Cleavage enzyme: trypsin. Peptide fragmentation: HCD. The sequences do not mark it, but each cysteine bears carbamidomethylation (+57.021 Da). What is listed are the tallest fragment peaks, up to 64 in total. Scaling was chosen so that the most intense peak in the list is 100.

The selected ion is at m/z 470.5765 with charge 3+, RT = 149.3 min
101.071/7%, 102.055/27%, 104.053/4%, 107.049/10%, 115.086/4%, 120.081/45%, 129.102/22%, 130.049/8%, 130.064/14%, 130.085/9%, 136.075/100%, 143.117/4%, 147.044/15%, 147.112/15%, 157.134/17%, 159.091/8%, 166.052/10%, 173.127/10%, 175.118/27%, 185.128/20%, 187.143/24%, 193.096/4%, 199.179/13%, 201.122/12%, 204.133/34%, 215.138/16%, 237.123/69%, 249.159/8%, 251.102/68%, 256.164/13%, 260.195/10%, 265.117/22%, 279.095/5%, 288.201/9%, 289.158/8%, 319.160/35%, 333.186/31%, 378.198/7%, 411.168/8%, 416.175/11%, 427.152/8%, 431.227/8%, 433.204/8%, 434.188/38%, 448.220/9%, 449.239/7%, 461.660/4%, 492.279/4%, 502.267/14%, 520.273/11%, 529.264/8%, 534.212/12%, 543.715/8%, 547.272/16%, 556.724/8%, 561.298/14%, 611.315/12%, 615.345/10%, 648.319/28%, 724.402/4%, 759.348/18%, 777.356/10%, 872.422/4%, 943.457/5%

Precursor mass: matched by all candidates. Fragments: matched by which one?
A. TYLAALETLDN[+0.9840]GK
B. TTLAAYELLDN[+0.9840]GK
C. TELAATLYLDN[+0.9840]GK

Best fit: A
In terms of matched b and y ions, the counts are 11 for A, 5 for B and 5 for C.

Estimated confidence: near certain, 99%
Identified fragments: 102.055 imm E | 129.102 y1-18 | 130.085 y1-17 | 136.075 imm Y | 147.112 y1 | 157.134 int(LA-28) | 185.128 int(LA) | 187.143 int(TL-28) | 204.133 y2 | 215.138 int(TL) | 237.123 a2 | 256.164 int(LAA) | 265.117 b2 | 319.160 y3 | 378.198 b3 | 416.175 y4-18 | 431.227 b4-18 | 434.188 y4 | 449.239 b4 | 492.279 a5 | 502.267 b5-18 | 520.273 b5 | 529.264 y5-18 | 547.272 y5 | 615.345 b6-18 | 648.319 y6 | 759.348 y7-18 | 777.356 y7 | 872.422 y8-18 | 943.457 y9-18